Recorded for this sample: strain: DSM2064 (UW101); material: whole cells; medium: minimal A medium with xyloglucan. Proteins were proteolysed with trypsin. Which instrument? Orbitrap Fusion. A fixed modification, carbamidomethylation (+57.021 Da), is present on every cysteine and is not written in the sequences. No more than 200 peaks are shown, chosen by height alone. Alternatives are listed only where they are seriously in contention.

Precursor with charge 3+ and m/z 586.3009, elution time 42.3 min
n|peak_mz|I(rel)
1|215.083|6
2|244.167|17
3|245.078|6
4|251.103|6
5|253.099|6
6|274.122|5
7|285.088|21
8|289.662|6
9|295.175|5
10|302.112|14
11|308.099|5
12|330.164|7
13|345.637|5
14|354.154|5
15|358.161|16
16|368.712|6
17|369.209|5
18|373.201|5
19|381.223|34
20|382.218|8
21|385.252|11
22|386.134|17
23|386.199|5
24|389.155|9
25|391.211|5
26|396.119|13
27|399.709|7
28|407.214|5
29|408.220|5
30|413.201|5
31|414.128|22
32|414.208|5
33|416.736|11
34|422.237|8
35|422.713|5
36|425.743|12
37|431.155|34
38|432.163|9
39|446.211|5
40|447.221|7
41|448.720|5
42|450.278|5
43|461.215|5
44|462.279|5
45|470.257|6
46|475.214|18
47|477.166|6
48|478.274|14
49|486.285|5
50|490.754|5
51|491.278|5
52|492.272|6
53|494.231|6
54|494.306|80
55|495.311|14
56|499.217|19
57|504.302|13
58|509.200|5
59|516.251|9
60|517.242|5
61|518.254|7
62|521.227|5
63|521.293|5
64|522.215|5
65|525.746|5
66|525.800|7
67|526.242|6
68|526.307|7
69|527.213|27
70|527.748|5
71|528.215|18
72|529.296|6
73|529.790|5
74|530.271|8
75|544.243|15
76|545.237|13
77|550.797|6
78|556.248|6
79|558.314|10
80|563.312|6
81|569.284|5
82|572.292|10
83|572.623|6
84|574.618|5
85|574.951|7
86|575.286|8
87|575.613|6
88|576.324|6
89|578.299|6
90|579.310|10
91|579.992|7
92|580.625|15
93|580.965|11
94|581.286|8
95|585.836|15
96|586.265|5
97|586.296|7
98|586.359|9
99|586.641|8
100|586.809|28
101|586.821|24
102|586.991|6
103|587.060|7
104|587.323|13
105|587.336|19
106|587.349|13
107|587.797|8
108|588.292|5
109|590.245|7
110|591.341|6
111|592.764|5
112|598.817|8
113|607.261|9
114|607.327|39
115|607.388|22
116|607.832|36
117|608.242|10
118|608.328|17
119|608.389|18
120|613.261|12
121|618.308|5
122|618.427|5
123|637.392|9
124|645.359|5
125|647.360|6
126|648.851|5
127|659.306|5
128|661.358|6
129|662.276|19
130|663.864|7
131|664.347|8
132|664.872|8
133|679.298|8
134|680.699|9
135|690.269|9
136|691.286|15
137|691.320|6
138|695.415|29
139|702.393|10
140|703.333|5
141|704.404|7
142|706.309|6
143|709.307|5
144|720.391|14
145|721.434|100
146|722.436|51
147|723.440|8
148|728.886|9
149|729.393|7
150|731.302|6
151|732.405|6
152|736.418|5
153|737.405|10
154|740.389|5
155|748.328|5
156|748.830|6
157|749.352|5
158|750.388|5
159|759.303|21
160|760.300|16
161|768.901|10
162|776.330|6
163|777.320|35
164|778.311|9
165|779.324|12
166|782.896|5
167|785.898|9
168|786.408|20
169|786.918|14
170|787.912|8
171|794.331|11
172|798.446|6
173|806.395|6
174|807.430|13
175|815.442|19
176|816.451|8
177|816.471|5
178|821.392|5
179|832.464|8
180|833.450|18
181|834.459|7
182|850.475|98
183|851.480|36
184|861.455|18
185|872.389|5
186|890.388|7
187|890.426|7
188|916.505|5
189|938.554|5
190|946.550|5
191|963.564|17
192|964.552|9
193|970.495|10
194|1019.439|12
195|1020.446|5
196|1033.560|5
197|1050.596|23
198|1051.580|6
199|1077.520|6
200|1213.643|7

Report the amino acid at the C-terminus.
It is lysine (K).

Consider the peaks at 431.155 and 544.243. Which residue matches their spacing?
A difference of 113.088 is observed; it matches leucine or isoleucine (L/I), residue mass 113.084.

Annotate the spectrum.
244.167 = y2; 381.223 = y3; 494.306 = y4; 607.388 = y5; 721.434 = y6; 850.475 = y7; 425.743 = y7 2+; 963.564 = y8; 1050.596 = y9; 525.800 = y9 2+; 1213.643 = y10; 607.327 = y10 2+; 663.864 = y11 2+; 785.898 = y13 2+; 302.112 = b2; 431.155 = b3; 544.243 = b4; 794.331 = b6; 704.404 = y6-NH3; 832.464 = y7-H2O; 833.450 = y7-NH3; 416.736 = y7-H2O 2+; 946.550 = y8-NH3; 1033.560 = y9-NH3; 598.817 = y10-NH3 2+; 776.330 = b6-H2O; 274.122 = a2; 580.625 = prec-NH3 3+; 586.296 = prec 3+; 245.078 = int DE; 251.103 = int YS; 330.164 = int SLE; 358.161 = int DEI; 470.257 = int LENL; 478.274 = int NLIH; 495.311 = y4 13C; 526.307 = y9 2+ 13C; 607.832 = y10 2+ 13C; 608.328 = y10 2+ 13C2; 722.436 = y6 13C; 723.440 = y6 13C2; 834.459 = y7-NH3 13C; 851.480 = y7 13C

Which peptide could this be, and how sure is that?
WDEIYSLENLIHPK (99%)

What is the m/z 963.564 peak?
For m/z 963.564, the assignment is y8: the last 8 residues (LENLIHPK), charge 1+.

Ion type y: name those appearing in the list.
y2, y3, y4, y5, y6, y7, y8, y9, y10, y11 and y13.

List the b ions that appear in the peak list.
b2, b3, b4 and b6.

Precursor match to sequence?
The theoretical value, m/z 586.3017, yields a relative error of -1.3 ppm.